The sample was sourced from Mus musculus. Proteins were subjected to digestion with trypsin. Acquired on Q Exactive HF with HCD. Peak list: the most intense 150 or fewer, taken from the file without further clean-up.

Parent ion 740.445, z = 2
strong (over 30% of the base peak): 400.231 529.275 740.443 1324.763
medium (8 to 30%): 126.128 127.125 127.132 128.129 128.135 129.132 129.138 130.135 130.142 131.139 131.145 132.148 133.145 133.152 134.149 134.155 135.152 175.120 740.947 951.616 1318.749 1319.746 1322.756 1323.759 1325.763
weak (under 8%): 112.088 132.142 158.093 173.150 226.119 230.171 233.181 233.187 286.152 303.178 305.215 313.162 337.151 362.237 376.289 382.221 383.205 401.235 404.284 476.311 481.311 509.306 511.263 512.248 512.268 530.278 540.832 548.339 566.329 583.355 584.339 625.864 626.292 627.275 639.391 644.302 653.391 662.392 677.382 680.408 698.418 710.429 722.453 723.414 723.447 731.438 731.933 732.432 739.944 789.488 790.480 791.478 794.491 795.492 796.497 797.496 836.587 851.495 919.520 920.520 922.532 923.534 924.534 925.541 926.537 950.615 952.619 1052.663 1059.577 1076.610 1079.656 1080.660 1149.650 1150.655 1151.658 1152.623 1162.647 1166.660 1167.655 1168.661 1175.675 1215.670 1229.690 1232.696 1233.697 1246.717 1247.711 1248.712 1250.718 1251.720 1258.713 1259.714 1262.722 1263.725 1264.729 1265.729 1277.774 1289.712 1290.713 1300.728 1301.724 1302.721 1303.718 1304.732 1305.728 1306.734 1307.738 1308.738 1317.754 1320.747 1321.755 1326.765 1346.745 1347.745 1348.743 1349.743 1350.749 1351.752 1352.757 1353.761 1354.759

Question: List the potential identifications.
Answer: [TMTpro]-VK[TMTpro]DEPQR - 99%

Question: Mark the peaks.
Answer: imm(R-NH3) 112.088, reporter 126.128, reporter 127.125, reporter 127.132, reporter 128.129, reporter 128.135, reporter 129.132, reporter 129.138, reporter 130.135, reporter 130.142, reporter 131.139, reporter 131.145, reporter 132.142, reporter 132.148, reporter 133.145, reporter 133.152, reporter 134.149, reporter 134.155, reporter 135.152, y1-NH3 158.093, y1 175.120, internal PQ 226.119, y2-NH3 286.152, y2 303.178, cleaved tag 305.215, a1 376.289, y3-H2O 382.221, y3-NH3 383.205, y3 400.231, y3 13C 401.235, b1 404.284, y4-H2O 511.263, y4-NH3 512.248, y4-H2O 13C 512.268, y4 529.275, y4 13C 530.278, b4^2 540.832, internal K[TMTpro]D 548.339, y5-H2O 626.292, y5-NH3 627.275, y5 644.302, b6^2 653.391, internal K[TMTpro]DE 677.382, p-H2O^2 731.438, p-NH3^2 731.933, p-NH3^2 13C 732.432, p^2 740.443, p^2 13C 740.947, b2 836.587, b3 951.616, b3 13C 952.619, a4 1052.663, y6-NH3 1059.577, y6 1076.610, b4 1080.660

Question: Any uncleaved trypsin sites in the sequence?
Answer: Missed after K2; count 1.

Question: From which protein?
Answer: Non-histone chromosomal protein HMG-17 (Hmgn2, P09602), residues 17 to 23.

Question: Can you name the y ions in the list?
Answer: y1, y2, y3, y4, y5 and y6.